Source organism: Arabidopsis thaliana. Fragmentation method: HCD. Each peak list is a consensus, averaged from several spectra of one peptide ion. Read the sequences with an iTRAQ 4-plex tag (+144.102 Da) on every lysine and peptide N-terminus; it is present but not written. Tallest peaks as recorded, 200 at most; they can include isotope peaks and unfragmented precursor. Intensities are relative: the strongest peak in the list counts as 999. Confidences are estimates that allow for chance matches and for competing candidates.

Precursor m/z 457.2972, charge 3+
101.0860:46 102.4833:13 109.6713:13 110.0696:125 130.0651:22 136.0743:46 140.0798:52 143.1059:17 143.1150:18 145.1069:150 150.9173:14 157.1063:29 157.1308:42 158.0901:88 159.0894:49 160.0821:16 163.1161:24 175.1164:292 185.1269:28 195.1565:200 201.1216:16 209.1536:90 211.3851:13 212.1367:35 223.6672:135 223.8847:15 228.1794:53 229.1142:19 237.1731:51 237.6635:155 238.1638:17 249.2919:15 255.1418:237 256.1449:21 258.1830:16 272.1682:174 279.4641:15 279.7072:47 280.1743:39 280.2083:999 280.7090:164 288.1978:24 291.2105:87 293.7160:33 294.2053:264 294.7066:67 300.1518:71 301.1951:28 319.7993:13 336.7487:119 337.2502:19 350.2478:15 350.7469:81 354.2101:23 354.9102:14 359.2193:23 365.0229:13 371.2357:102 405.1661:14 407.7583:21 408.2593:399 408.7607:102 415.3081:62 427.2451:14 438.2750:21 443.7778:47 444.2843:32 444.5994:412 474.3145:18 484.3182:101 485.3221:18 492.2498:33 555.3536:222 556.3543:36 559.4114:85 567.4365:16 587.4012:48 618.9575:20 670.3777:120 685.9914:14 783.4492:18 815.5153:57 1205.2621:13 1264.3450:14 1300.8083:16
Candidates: {"KGLLDAIVPR": "very strong, 99%"}
Mods: only the fixed ones | Calculated mass: 1368.8697 Da | Protein match: Acetyl-coenzyme A carboxylase carboxyl transferase subunit beta, chloroplastic (accD, P56765) | Residues: 457-466 | Organism: Arabidopsis thaliana
Identified fragments:
145.1069,cleaved tag
157.1063,y1-H2O
157.1308,int. AI-CO
158.0901,y1-NH3
175.1164,y1
185.1269,int. AI
201.1216,int. LD-CO
209.1536,b1++
229.1142,int. LD
237.6635,b2++
238.1638,b2++ isotope
255.1418,y2-NH3
256.1449,y2-NH3 isotope
272.1682,y2
294.2053,b3++
294.7066,b3++ isotope
300.1518,int. LDA
350.7469,b4++
354.2101,y3-NH3
371.2357,y3
408.2593,b5++
408.7607,b5++ isotope
443.7778,b6++
444.2843,b6++ isotope
484.3182,y4
485.3221,y4 isotope
555.3536,y5
556.3543,y5 isotope
559.4114,a3
587.4012,b3
670.3777,y6
815.5153,b5